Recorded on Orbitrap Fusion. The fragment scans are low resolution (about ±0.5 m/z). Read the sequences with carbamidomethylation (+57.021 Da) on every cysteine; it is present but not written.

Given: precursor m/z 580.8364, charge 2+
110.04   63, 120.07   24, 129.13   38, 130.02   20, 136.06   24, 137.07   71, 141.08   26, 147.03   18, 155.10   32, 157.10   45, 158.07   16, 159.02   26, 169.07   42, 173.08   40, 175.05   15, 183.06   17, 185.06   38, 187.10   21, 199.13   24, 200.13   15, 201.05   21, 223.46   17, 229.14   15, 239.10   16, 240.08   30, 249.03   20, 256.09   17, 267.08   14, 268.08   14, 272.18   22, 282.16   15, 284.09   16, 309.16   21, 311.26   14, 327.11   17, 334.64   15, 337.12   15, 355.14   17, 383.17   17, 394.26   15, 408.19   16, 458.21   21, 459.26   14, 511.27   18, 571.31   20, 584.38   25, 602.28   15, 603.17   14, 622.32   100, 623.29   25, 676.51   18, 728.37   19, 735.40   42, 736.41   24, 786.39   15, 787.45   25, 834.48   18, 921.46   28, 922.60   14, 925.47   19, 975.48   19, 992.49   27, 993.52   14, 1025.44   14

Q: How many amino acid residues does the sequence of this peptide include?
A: Peptide length = 12 residues.

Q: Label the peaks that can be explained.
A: a2+ 141.08; b2+ 169.07; y1+ 185.06; b3+ 240.08; y2+ 282.16; b4-H2O+ 309.16; b4+ 327.11; y3+ 383.17; b5-H2O+ 408.19; a6+ 511.27; y6+ 622.32; y6+ isotope 623.29; y7+ 735.40; y7+ isotope 736.41; y8+ 834.48; y9+ 921.46; y9+ isotope 922.60; y10-NH3+ 975.48; y10+ 992.49; y10+ isotope 993.52

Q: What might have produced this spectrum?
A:
1. APASVLPAATPR[+10.0083]	confident, 99%

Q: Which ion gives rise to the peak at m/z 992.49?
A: The peak at m/z 992.49 belongs to y10+, i.e. the last 10 residues (ASVLPAATPR), charge 1+.

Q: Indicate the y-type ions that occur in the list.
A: y1, y2, y3, y6, y7, y8, y9 and y10.

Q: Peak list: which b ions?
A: b2, b3 and b4.